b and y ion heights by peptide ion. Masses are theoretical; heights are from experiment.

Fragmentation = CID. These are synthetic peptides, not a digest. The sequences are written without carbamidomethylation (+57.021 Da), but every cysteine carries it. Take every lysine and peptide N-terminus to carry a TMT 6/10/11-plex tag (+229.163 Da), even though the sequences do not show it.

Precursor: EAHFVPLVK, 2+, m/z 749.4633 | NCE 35
359.213 12 b1
376.276 20 y1
430.250 13 b2
455.753 2 b6(2+)
475.344 8 y2
567.309 21 b3
570.361 3 y8(2+)
588.428 2 y3
685.481 100 y4
714.377 37 b4
784.549 25 y5
813.446 62 b5
910.498 1 b6
931.618 18 y6
1023.582 4 b7
1068.677 13 y7
1122.651 10 b8
1139.714 7 y8

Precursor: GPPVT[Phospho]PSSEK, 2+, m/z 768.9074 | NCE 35
287.192 5 b1
376.276 16 y1
384.244 1 b2
505.318 6 y2
577.289 14 y8(2+)
580.366 14 b4
592.350 8 y3
625.815 12 y9(2+)
679.382 4 y4
776.435 100 y5
957.449 1 y6
1032.496 3 b8
1153.570 1 y8
1161.539 4 b9
1250.623 4 y9

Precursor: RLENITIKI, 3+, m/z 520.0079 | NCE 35
193.639 4 b1(2+)
250.181 4 b2(2+)
301.726 2 y3(2+)
314.703 37 b3(2+)
371.724 50 b4(2+)
386.271 9 b1
428.266 30 b5(2+)
465.813 7 y6(2+)
478.790 33 b6(2+)
489.360 100 y2
499.355 31 b2
535.332 24 b7(2+)
602.444 57 y3
628.398 7 b3
703.492 69 y4
713.961 9 b8(2+)
742.441 7 b4
816.576 11 y5
855.525 9 b5
930.619 11 y6
956.573 7 b6
1069.657 6 b7

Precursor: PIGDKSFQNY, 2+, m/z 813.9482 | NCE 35
440.307 9 b2
485.310 7 b5(2+)
497.328 4 b3
528.826 7 b6(2+)
602.361 11 b7(2+)
612.355 63 b4
658.283 4 y5
666.390 39 b8(2+)
723.411 100 b9(2+)
1015.541 59 y6
1130.568 2 y7
1187.589 17 y8
1203.714 4 b7
1300.673 4 y9

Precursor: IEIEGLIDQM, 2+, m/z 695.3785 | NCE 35
278.117 7 y2
343.254 3 b1
393.144 28 y3
472.297 6 b2
506.228 27 y4
585.381 18 b3
619.312 5 y5
676.333 17 y6
714.424 18 b4
771.445 12 b5
805.376 8 y7
884.529 99 b6
918.460 4 y8
997.613 100 b7
1047.503 2 y9
1112.640 22 b8
1240.699 2 b9

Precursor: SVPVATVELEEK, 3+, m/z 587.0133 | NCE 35
317.202 3 b1
374.226 12 y4(2+)
376.276 100 y1
416.271 10 b2
438.747 6 y5(2+)
488.282 15 y6(2+)
505.318 97 y2
513.323 7 b3
538.805 9 y7(2+)
574.324 12 y8(2+)
612.392 7 b4
623.858 9 y9(2+)
634.361 98 y3
672.385 4 y10(2+)
683.429 18 b5
721.919 3 y11(2+)
747.445 24 y4
784.477 34 b6
876.488 19 y5
883.545 21 b7
1012.588 22 b8
1125.672 4 b9

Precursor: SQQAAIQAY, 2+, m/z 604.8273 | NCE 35
182.081 4 y1
253.118 13 y2
381.177 39 y3
494.261 13 y4
573.319 17 b3
644.357 9 b4
715.394 48 b5
828.478 100 b6
956.536 30 b7

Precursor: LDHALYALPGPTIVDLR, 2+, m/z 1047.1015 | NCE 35
343.254 4 b1
403.230 1 y3
458.281 45 b2
502.298 1 y4
595.340 15 b3
666.377 25 b4
779.461 26 b5
813.483 4 y7
870.504 6 y8
903.504 1 b15(2+)
942.525 29 b6
967.557 100 y9
1013.562 46 b7
1080.641 19 y10
1126.646 64 b8
1151.678 23 y11
1280.720 2 b10
1314.742 22 y12
1427.826 14 y13
1498.863 9 y14
1635.922 25 y15
1750.949 4 y16
1806.000 16 b15
1919.084 2 b16

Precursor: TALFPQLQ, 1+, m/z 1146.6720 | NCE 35
331.218 3 b1
402.255 15 b2
485.272 9 y4
515.339 37 b3
632.340 7 y5
662.407 100 b4
759.460 3 b5
816.461 1 y7
887.519 23 b6
1000.603 62 b7

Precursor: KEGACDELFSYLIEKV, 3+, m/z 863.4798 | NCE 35
359.239 4 y4(2+)
475.344 20 y2
502.784 4 b5(2+)
560.297 72 b6(2+)
587.428 4 b1
604.387 42 y3
624.818 60 b7(2+)
681.360 72 b8(2+)
716.471 6 b2
717.471 57 y4
735.426 1 y10(2+)
754.895 73 b9(2+)
773.492 2 b3
798.411 53 b10(2+)
830.555 48 y5
844.529 5 b4
879.942 43 b11(2+)
936.984 100 y14(2+)
993.026 26 b13(2+)
993.618 47 y6
1057.548 36 b14(2+)
1080.650 36 y7
1119.587 4 b6
1227.719 15 y8
1248.630 4 b7
1340.803 4 y9
1361.714 4 b8
1469.845 6 y10
1508.782 2 b9

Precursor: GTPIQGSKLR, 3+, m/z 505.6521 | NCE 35
175.119 25 y1
287.192 11 b1
288.203 7 y2
366.750 4 y4(2+)
388.239 71 b2
395.261 14 y5(2+)
459.290 18 y6(2+)
485.292 32 b3
515.832 7 y7(2+)
564.359 71 y8(2+)
598.376 57 b4
614.882 86 y9(2+)
645.461 4 y3
670.919 100 b9(2+)
726.435 14 b5
732.493 4 y4
789.514 14 y5
917.573 7 y6

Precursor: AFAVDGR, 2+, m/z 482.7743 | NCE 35
175.119 7 y1
232.140 68 y2
301.207 11 b1
332.674 1 y6(2+)
347.167 19 y3
446.236 7 y4
448.276 11 b2
517.273 4 y5
519.313 20 b3
618.381 31 b4
664.341 7 y6
733.408 100 b5
790.430 10 b6

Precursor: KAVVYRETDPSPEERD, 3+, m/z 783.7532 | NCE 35
290.146 1 y2
419.188 4 y3
587.428 1 b1
588.387 2 b6(2+)
645.284 1 y5
652.908 1 b7(2+)
703.432 1 b8(2+)
757.534 1 b3
760.945 100 b9(2+)
829.369 60 y7
966.036 11 b13(2+)
1030.557 3 b14(2+)

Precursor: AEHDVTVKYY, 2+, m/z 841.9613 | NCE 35
301.207 10 b1
430.250 34 b2
558.811 3 y7(2+)
567.309 15 b3
627.340 3 y8(2+)
669.893 100 b8(2+)
682.336 97 b4
691.861 1 y9(2+)
702.402 37 y3
751.424 54 b9(2+)
781.404 22 b5
801.471 17 y4
882.452 11 b6
902.518 33 y5
981.520 16 b7
1001.587 78 y6
1116.614 30 y7
1253.673 35 y8
1382.715 10 y9